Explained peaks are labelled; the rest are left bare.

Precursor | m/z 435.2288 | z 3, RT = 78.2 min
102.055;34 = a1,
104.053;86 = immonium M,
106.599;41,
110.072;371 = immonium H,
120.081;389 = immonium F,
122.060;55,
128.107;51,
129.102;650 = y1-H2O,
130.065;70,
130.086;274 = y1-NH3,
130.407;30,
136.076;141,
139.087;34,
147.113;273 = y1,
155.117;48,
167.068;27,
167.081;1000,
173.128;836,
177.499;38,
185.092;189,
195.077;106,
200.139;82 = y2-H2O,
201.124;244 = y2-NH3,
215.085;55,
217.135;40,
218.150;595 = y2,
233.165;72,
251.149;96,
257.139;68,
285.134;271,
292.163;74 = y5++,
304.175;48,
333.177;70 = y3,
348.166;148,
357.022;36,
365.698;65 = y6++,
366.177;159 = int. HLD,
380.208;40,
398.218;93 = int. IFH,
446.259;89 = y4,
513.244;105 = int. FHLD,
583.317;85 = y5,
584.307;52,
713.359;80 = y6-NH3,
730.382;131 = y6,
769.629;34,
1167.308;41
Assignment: EMLSIFHLDAK
Confidence: very strong
PTMs: none; Calculated mass: 1302.6642 Da; Error: +0.3 ppm; Matched intensity: 52%; Protein match: Processed acidic surface protein (BG04_80, A0A0B6APG9); Observed mass: 1302.665 Da; Stretches of unproven order: E1-I5

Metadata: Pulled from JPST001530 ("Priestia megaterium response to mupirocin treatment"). The sample derives from Priestia megaterium NBRC 15308 = ATCC 14581. Experimental condition: strain: NBRC 15308 (ATCC 14581). Digested with trypsin. Acquired on Q Exactive.